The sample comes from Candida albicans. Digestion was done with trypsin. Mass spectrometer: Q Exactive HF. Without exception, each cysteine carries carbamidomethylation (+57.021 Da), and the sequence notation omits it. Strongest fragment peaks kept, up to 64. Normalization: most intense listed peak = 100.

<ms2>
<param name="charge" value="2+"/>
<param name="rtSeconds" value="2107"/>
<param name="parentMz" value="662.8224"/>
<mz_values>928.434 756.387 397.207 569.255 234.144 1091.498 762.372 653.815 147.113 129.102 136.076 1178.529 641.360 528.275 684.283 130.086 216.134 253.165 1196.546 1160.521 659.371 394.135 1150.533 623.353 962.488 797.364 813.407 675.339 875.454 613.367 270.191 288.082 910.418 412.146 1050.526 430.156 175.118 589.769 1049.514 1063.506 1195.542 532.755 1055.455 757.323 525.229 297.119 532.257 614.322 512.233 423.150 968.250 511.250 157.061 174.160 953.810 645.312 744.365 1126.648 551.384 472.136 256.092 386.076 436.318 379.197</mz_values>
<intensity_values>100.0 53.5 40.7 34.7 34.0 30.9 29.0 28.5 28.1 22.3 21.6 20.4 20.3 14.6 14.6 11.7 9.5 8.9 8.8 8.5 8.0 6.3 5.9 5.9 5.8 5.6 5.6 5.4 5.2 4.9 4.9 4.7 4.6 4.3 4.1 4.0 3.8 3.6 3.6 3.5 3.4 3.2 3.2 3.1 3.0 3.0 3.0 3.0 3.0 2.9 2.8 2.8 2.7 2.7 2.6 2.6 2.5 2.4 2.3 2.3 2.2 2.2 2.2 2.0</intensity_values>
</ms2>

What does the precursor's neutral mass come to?
By the relation M = (m/z − 1.00728) × 2, M is 1323.630 Da.

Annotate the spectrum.
  129.102 y1-H2O
  130.086 y1-NH3
  136.076 imm(Y)
  147.113 y1
  216.134 y2-H2O
  234.144 y2
  253.165 b2-NH3
  270.191 b2
  288.082 internal-N[Deamidated]GD
  379.197 y3-H2O
  397.207 y3
  423.150 internal-GDYS
  511.250 b4-NH3
  512.233 y4
  528.275 b4
  569.255 y5
  589.769 b10 2+
  613.367 a5
  623.353 b5-H2O
  641.360 b5
  653.815 precursor-H2O 2+
  684.283 y6
  756.387 b6
  797.364 y7
  813.407 b7
  910.418 b8-H2O
  928.434 b8
  1055.455 y9
  1063.506 a9
  1091.498 b9
  1150.533 a10
  1160.521 b10-H2O
  1178.529 b10

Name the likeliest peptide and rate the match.
1) LREELN[Deamidated]GDYSK (99%)